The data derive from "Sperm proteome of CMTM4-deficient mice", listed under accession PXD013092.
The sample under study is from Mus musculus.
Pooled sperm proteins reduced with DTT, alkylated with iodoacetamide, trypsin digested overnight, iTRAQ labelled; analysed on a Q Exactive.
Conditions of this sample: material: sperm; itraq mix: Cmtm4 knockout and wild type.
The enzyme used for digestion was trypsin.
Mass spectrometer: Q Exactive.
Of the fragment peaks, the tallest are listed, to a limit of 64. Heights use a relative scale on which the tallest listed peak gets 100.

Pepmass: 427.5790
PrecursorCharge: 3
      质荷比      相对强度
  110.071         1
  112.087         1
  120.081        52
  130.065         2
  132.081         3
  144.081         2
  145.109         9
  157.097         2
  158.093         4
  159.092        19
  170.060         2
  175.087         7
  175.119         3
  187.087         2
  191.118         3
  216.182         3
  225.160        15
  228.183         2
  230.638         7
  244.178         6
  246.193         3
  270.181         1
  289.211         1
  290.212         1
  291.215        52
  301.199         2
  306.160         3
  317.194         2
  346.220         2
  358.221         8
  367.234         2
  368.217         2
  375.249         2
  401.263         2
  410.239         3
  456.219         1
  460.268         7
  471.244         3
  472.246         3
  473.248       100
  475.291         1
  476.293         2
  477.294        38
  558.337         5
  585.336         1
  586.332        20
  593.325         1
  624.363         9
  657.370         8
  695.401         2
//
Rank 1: (+144.10)-VNDLAFWK(+144.10)
Conf.: 0.99
Also possible: none close
Chemical formula: C56[13C]6H93N13[15N]2O14
Precursor mass error: -1.3 ppm
Explained intensity: 80%
Bond coverage: 7 of 7
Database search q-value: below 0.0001
Species: Mus musculus
Observed mass: 1279.715 Da
Order not fixed by the main ion series: none
Assignments: 120.081 Imm-F, 145.109 cleaved tag, 159.092 Imm-W, 216.182 a(1), 230.638 y(2)-17^2+, 244.178 b(1), 291.215 y(1), 358.221 b(2), 456.219 b(3)-17, 460.268 y(2)-17, 473.248 b(3), 477.294 y(2), 558.337 a(4), 586.332 b(4), 624.363 y(3), 657.370 b(5), 695.401 y(4)